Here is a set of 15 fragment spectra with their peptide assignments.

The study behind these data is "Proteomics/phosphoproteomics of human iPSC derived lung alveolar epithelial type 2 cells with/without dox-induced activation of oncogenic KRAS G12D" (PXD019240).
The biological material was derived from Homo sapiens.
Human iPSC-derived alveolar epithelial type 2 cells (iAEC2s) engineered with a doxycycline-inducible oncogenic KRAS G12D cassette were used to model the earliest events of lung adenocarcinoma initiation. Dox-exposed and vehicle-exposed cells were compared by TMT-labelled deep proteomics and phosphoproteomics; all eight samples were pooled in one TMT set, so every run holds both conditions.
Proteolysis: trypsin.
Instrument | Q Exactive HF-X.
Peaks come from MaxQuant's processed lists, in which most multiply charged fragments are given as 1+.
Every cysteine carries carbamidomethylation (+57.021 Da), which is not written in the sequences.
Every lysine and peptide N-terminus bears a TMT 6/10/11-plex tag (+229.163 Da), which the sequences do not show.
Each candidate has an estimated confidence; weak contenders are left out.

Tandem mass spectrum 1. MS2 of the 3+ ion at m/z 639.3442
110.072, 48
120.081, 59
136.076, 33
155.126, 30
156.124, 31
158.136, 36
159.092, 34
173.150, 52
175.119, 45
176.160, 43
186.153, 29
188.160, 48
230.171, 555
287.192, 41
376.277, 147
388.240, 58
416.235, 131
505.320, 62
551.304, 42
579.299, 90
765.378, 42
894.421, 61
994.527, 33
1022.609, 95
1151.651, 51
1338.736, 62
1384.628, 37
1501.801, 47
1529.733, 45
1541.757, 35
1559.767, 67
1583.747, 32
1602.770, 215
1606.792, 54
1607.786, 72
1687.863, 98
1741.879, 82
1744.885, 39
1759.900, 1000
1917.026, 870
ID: GEYWECKEK
Estimated confidence: near certain
Next best: none
Mods: only the fixed ones
Precursor error: -0.5 ppm
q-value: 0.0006
Order taken from the database: C6-K7
Explained peaks: 136.076: imm(Y); 159.092: imm(W); 230.171: intact tag; 287.192: b1; 376.277: y1; 388.240: a2; 416.235: b2; 505.320: y2; 551.304: a3; 579.299: b3; 765.378: b4; 894.421: b5; 1022.609: y4; 1151.651: y5

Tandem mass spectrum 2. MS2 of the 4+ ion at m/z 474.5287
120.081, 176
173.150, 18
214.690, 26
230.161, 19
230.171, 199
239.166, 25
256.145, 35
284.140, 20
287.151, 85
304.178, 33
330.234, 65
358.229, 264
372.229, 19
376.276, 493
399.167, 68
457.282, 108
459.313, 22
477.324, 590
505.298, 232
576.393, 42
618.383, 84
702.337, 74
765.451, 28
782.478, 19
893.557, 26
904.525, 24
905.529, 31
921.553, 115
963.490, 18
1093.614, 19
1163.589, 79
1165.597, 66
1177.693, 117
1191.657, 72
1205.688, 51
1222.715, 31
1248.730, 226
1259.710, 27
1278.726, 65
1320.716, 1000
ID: QFLFRPWDVTK
Estimated confidence: near certain
Next best: none
Mods: only the fixed ones
Precursor error: -0.7 ppm
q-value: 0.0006
Order taken from the database: P6-D8
Explained peaks: 120.081: imm(F); 230.161: y2-H2O²⁺; 230.171: intact tag; 239.166: y2²⁺; 256.145: int. PW-CO; 284.140: int. PW; 304.178: int. FR; 330.234: a1; 358.229: b1; 376.276: y1; 399.167: int. PWD; 459.313: y2-H2O; 477.324: y2; 505.298: b2; 576.393: y3; 618.383: b3; 765.451: b4; 893.557: a5; 904.525: b5-NH3; 921.553: b5; 1259.710: y8-H2O

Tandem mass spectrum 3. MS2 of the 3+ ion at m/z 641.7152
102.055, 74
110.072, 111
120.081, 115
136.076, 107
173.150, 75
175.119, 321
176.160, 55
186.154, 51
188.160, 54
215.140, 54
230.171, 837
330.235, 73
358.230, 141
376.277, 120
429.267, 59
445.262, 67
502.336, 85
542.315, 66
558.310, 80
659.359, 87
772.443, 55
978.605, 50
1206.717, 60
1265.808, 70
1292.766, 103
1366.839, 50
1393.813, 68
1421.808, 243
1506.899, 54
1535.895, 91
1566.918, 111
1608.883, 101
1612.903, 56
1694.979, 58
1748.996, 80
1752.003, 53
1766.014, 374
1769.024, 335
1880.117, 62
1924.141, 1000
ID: QAETLYKEILTR
Estimated confidence: near certain
Next best: none
Mods: only the fixed ones
Precursor error: -0.3 ppm
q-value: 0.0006
Order taken from the database: Y6-K7, I9-T11
Explained peaks: 102.055: imm(E); 136.076: imm(Y); 175.119: y1; 230.171: intact tag; 330.235: a1; 358.230: b1; 429.267: b2; 502.336: y4; 558.310: b3; 659.359: b4; 772.443: b5; 1292.766: b7; 1393.813: a8; 1421.808: b8

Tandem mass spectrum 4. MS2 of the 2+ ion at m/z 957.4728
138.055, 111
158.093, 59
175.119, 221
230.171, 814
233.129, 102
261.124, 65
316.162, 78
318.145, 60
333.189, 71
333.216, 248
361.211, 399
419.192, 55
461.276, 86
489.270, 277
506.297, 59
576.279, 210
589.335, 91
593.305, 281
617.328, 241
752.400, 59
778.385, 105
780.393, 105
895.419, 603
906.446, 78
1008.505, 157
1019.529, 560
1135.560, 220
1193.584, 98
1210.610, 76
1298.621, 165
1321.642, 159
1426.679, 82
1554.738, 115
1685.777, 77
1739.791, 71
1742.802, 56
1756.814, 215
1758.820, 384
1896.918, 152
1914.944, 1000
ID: MQQYDLQGQPYGTR
Estimated confidence: near certain
Next best: none
Mods: only the fixed ones
Precursor error: +0.3 ppm
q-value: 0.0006
Order taken from the database: P10-Y11, G12-T13
Explained peaks: 158.093: y1-NH3; 175.119: y1; 230.171: intact tag; 233.129: int. PY-CO; 261.124: int. PY; 316.162: y3-NH3; 318.145: int. PYG; 333.189: y3; 333.216: a1; 361.211: b1; 419.192: int. PYGT; 461.276: a2; 489.270: b2; 576.279: y5-NH3; 589.335: a3; 593.305: y5; 617.328: b3; 752.400: a4; 778.385: y7; 780.393: b4; 895.419: b5; 906.446: y8; 1008.505: b6; 1019.529: y9; 1193.584: b8; 1321.642: b9

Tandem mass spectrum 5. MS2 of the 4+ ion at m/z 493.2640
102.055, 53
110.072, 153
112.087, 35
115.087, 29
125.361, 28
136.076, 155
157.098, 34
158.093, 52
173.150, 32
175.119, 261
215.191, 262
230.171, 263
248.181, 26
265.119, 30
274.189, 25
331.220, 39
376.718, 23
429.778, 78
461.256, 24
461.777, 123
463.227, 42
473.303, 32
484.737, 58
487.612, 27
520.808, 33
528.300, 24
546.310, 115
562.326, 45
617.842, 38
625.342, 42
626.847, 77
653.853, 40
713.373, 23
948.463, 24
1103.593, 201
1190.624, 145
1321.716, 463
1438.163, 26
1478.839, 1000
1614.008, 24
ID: TQSPHSPKEESER
Estimated confidence: very likely
Next best: none
Mods: only the fixed ones
Precursor error: -0.1 ppm
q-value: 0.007
Order taken from the database: Q2-S3, P4-H5, P7-E12
Explained peaks: 102.055: imm(E); 110.072: imm(H); 112.087: imm(R-NH3); 158.093: y1-NH3; 175.119: y1; 230.171: intact tag; 331.220: b1; 528.300: b3-H2O; 546.310: b3; 1103.593: y7; 1190.624: y8

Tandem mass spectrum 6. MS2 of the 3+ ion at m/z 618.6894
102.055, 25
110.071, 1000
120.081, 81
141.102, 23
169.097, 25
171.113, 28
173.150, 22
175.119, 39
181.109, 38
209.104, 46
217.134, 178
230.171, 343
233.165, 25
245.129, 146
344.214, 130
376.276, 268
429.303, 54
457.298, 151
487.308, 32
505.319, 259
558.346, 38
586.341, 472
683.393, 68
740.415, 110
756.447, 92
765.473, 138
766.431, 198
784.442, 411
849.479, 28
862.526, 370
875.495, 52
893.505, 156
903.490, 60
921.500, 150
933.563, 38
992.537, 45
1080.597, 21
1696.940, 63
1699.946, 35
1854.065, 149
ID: NIEPTHAPFIEK
Estimated confidence: near certain
Next best: none
Mods: only the fixed ones
Precursor error: +0.6 ppm
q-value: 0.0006
Order taken from the database: F9-I10
Explained peaks: 102.055: imm(E); 110.071: imm(H); 120.081: imm(F); 141.102: int. AP-CO; 169.097: int. AP; 181.109: int. HA-CO; 209.104: int. HA; 217.134: int. PF-CO; 230.171: intact tag; 245.129: int. PF; 344.214: b1; 376.276: y1; 429.303: a2; 457.298: b2; 487.308: y2-H2O; 505.319: y2; 558.346: a3; 586.341: b3; 683.393: b4; 756.447: a5; 765.473: y4; 766.431: b5-H2O; 784.442: b5; 862.526: y5; 893.505: a6; 903.490: b6-H2O; 921.500: b6; 933.563: y6; 992.537: b7; 1854.065: p

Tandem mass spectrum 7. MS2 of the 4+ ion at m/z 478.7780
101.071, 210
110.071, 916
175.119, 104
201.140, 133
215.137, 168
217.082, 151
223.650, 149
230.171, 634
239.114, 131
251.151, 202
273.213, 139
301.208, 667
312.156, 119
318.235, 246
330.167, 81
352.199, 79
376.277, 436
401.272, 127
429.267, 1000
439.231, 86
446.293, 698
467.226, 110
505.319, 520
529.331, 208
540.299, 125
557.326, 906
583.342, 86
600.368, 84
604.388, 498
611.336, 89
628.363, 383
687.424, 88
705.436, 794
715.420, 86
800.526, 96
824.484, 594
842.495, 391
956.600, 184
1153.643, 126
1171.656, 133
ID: AQQALSELHTVEK
Estimated confidence: near certain
Next best: none
Mods: only the fixed ones
Precursor error: -0.1 ppm
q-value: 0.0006
Order taken from the database: S6-L8
Explained peaks: 101.071: imm(Q); 110.071: imm(H); 217.082: int. SE; 230.171: intact tag; 239.114: int. HT; 251.151: int. LH; 273.213: a1; 301.208: b1; 312.156: int. LSE-H2O; 330.167: int. LSE; 352.199: int. LHT; 376.277: y1; 401.272: a2; 429.267: b2; 467.226: int. SELH; 505.319: y2; 529.331: a3; 540.299: b3-NH3; 557.326: b3; 600.368: a4; 604.388: y3; 611.336: b4-NH3; 628.363: b4; 687.424: y4-H2O; 705.436: y4; 824.484: y5-H2O; 842.495: y5; 1153.643: y8-H2O; 1171.656: y8

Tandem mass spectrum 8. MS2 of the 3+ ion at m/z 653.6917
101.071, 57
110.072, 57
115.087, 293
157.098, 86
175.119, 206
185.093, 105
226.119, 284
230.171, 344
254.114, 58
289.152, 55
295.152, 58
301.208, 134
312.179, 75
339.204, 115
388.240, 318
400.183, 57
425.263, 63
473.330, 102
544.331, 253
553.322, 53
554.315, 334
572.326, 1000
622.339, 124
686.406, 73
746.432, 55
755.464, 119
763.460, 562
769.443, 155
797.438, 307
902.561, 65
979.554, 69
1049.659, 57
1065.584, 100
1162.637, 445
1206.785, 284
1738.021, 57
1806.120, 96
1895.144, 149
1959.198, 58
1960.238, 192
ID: ASPSPQPSSQPLQIHR
Estimated confidence: near certain
Next best: none
Mods: only the fixed ones
Precursor error: -0.2 ppm
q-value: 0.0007
Order taken from the database: P3-S4, P5-Q6, S8-Q10, P11-L12
Explained peaks: 101.071: imm(Q); 110.072: imm(H); 157.098: int. SP-CO; 175.119: y1; 185.093: int. SP; 226.119: int. PQ; 230.171: intact tag; 295.152: y2-NH3; 301.208: b1; 312.179: y2; 339.204: int. QPL; 388.240: b2; 400.183: int. QPSS; 425.263: y3; 544.331: a4; 553.322: y4; 554.315: b4-H2O; 572.326: b4; 746.432: y6-NH3; 763.460: y6; 769.443: a6; 797.438: b6; 1065.584: y9; 1162.637: y10

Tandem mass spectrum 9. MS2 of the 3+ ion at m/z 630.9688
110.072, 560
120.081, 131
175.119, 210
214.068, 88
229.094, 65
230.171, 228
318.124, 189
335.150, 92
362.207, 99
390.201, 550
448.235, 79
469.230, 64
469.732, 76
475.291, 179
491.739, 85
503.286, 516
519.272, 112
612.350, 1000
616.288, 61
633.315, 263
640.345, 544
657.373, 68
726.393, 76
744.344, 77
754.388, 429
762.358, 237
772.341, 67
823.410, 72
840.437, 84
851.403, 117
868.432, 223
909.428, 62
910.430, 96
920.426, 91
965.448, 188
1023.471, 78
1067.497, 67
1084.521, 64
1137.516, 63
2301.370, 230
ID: CLHNNNFENALCR
Estimated confidence: near certain
Next best: none
Mods: only the fixed ones
Precursor error: +0.9 ppm
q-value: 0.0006
Order taken from the database: none
Explained peaks: 110.072: imm(H); 120.081: imm(F); 175.119: y1; 229.094: int. NN; 230.171: intact tag; 318.124: y2-NH3; 335.150: y2; 362.207: a1; 390.201: b1; 448.235: y3; 475.291: a2; 491.739: b6²⁺; 503.286: b2; 519.272: y4; 612.350: a3; 616.288: y5-NH3; 633.315: y5; 640.345: b3; 726.393: a4; 744.344: y6-H2O; 754.388: b4; 762.358: y6; 840.437: a5; 851.403: b5-NH3; 868.432: b5; 909.428: y7; 965.448: b6-NH3; 1023.471: y8; 1137.516: y9

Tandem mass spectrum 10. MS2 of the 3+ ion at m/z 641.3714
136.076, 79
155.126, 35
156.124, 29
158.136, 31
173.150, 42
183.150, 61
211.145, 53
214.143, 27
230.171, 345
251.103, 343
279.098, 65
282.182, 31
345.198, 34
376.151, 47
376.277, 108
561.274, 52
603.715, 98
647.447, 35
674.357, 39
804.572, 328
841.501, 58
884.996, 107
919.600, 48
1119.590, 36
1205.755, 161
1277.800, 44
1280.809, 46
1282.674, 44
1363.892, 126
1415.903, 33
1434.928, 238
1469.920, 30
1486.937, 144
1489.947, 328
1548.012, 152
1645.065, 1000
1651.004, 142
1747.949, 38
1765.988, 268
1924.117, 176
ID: DSEIMQQKQK
Estimated confidence: very likely
Next best: none
Mods: only the fixed ones
Precursor error: +0.6 ppm
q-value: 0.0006
Order taken from the database: S2-E3, M5-Q9
Explained peaks: 230.171: intact tag; 345.198: b1; 376.277: y1; 561.274: b3; 674.357: b4

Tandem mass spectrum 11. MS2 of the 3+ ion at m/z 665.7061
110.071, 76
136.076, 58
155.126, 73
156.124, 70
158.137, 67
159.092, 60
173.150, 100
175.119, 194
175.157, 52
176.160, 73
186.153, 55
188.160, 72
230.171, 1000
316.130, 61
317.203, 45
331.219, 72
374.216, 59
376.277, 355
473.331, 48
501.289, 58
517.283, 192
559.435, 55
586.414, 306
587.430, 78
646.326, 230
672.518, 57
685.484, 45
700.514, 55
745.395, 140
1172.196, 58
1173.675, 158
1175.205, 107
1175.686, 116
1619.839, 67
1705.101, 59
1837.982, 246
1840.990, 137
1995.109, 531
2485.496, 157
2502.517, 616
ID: SAEELKEMQDK
Estimated confidence: very likely
Next best: none
Mods: only the fixed ones
Precursor error: +0.1 ppm
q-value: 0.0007
Order taken from the database: A2-E3, L5-D10
Explained peaks: 230.171: intact tag; 317.203: b1; 376.277: y1; 517.283: b3; 646.326: b4; 1619.839: b10; 1995.109: p

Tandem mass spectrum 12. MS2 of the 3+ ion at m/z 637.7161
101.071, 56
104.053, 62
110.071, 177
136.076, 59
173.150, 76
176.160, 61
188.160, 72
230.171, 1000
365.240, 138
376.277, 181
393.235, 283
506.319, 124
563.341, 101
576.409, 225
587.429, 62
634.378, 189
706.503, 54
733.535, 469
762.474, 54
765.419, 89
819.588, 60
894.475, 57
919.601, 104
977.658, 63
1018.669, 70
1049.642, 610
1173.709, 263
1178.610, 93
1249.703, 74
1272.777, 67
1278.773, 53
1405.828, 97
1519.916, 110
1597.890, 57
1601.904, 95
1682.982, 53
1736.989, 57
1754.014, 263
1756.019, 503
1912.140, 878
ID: YLGAMQVADKK
Estimated confidence: near certain
Next best: none
Mods: only the fixed ones
Precursor error: -0.2 ppm
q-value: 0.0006
Order taken from the database: A8-D9
Explained peaks: 101.071: imm(Q); 104.053: imm(M); 136.076: imm(Y); 230.171: intact tag; 365.240: a1; 376.277: y1; 393.235: b1; 506.319: b2; 563.341: b3; 634.378: b4; 733.535: y2; 765.419: b5; 919.601: y4; 1018.669: y5; 1178.610: b9; 1405.828: y9

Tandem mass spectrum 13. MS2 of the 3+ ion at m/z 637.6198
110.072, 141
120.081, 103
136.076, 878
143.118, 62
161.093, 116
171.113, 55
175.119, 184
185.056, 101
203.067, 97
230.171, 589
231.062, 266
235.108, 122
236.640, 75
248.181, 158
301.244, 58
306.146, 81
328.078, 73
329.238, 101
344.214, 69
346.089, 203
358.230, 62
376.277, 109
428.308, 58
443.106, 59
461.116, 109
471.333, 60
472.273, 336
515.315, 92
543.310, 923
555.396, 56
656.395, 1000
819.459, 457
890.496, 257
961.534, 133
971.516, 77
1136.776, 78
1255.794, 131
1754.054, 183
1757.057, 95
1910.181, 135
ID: NQAIYAAVDDDDDDAA
Estimated confidence: near certain
Next best: none
Mods: only the fixed ones
Precursor error: -0.2 ppm
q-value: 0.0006
Order taken from the database: V8-D14
Explained peaks: 136.076: imm(Y); 143.118: int. AV-CO; 161.093: y2; 171.113: int. AV; 203.067: int. DD-CO; 230.171: intact tag; 231.062: int. DD; 235.108: int. YA; 306.146: int. YAA; 344.214: b1; 346.089: int. DDD; 461.116: int. DDDD; 472.273: b2; 515.315: a3; 543.310: b3; 656.395: b4; 819.459: b5; 890.496: b6; 961.534: b7

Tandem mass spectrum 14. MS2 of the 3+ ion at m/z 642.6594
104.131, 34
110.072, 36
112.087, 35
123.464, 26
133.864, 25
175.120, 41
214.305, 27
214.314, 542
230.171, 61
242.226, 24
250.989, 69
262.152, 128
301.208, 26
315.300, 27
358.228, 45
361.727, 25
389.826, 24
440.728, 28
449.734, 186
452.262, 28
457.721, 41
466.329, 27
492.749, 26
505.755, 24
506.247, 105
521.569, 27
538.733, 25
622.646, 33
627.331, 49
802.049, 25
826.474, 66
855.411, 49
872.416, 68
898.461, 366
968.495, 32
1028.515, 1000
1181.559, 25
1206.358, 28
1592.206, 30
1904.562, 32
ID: AGPGDRDPPTRGEESR
Estimated confidence: very likely
Next best: none
Mods: only the fixed ones
Precursor error: +0.5 ppm
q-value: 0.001
Order taken from the database: P3-D5, R6-D7, P8-E14
Explained peaks: 112.087: imm(R-NH3); 175.120: y1; 230.171: intact tag; 262.152: y2; 301.208: b1; 358.228: b2; 440.728: b7-H2O²⁺; 449.734: b7²⁺; 452.262: int. PPTR; 457.721: y8-NH3²⁺; 505.755: y9-H2O²⁺; 506.247: y9-NH3²⁺; 627.331: b5; 898.461: b7; 1028.515: y9

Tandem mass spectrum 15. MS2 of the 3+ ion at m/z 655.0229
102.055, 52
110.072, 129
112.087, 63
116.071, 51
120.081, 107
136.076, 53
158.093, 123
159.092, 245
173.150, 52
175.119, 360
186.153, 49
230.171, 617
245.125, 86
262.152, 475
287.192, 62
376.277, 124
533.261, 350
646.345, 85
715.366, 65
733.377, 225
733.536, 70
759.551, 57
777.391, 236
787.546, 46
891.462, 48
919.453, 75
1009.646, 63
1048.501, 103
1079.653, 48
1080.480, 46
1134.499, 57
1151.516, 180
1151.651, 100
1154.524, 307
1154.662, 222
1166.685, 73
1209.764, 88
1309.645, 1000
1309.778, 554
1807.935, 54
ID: KSLYESFVSSSDR
Estimated confidence: very likely
Next best: none
Mods: only the fixed ones
Precursor error: +0.2 ppm
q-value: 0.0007
Order taken from the database: K1-L3, Y4-E5, F7-D12
Explained peaks: 102.055: imm(E); 112.087: imm(R-NH3); 120.081: imm(F); 136.076: imm(Y); 158.093: y1-NH3; 175.119: y1; 230.171: intact tag; 759.551: a3; 787.546: b3; 1079.653: b5; 1166.685: b6